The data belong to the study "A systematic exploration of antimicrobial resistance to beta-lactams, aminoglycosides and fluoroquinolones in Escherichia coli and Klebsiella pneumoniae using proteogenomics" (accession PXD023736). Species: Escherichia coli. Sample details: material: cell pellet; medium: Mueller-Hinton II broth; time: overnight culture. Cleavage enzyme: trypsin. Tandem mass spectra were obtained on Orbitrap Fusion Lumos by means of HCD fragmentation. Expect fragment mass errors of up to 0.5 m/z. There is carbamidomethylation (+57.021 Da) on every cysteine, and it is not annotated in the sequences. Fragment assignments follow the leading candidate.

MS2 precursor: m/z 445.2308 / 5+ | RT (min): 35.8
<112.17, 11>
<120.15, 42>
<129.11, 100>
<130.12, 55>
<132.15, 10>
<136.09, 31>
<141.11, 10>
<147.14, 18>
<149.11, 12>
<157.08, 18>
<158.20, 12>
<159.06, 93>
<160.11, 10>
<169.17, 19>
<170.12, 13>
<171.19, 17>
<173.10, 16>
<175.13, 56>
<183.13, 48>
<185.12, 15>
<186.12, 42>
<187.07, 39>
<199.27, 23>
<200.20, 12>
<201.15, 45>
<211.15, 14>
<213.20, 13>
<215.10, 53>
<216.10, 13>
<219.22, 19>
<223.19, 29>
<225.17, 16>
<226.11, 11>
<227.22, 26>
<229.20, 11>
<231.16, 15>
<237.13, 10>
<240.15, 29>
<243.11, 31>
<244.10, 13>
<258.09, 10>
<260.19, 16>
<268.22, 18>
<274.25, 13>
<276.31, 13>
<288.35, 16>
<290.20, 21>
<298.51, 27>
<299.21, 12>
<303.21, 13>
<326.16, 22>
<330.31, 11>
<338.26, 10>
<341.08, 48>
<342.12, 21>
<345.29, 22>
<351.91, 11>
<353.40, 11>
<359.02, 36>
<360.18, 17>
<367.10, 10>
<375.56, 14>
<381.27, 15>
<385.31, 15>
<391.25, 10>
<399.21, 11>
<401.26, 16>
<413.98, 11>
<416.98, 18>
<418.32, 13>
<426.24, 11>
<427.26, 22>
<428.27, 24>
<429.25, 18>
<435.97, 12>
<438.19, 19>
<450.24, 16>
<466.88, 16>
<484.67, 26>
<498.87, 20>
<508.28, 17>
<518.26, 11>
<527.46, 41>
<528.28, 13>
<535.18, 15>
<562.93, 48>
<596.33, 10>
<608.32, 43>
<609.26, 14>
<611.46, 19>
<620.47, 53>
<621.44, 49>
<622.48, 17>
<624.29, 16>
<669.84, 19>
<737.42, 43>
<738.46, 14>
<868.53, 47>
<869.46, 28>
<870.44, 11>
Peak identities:
  175.13 y1+
  303.21 y2+
  450.24 y3+
  608.32 y5+
  737.42 y6+
  868.53 y7+
  527.46 y9++
  562.93 y10++
  620.47 y11++
  669.84 y12++
  258.09 b2+
  240.15 b2-H2O+
  120.15 Imm-F
  159.06 Imm-W
  609.26 y5+ iso1
  738.46 y6+ iso1
  869.46 y7+ iso1
Peptide matches:
1. EKPTWLEVDAGKMEGTFKR | 99%
Chemical formula: C99H156N26O30S
Calculated monoisotopic mass: 2221.1201 Da
Precursor mass error: -1.1 ppm
Cleavages seen: 11 of 18
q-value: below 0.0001
From protein: Small ribosomal subunit protein uS4 (rpsD, P0A7W0)
Order not fixed by the main ion series: E1-K2, P3-E7, G11-K12, G15-T16